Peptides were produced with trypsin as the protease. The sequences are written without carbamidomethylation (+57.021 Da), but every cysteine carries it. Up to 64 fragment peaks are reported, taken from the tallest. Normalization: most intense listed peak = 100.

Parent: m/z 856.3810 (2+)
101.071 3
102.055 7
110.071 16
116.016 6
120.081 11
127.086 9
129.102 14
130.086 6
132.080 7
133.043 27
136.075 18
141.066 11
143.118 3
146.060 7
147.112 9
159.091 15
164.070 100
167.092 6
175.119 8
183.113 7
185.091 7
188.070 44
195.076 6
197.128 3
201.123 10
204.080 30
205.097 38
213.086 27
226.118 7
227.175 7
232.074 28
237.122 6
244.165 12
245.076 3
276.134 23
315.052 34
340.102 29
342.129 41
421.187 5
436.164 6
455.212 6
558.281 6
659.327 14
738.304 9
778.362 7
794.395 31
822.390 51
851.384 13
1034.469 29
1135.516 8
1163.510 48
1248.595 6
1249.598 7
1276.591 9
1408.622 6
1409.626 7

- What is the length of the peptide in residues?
  13 residues long.

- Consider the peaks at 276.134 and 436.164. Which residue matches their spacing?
  The spacing comes out at 160.030. That corresponds to cysteine (C) with carbamidomethylation, residue mass 160.031.

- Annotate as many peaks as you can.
  y1 (205.097), y2 (276.134), y3 (436.164), b4 (558.281), b5 (659.327), b6 (822.390), b8 (1034.469), b9 (1163.510), b10 (1276.591), a6 (794.395), a9 (1135.516), a10 (1248.595), internal PDE (342.129), internal PDEI (455.212), immonium Q (101.071), immonium E (102.055), immonium C(cam) (133.043), immonium Y (136.075), immonium W (159.091), a10 13C (1249.598)

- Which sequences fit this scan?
  RICQTYPDEICAW
ID confidence: 0.99
Alternatives: nothing close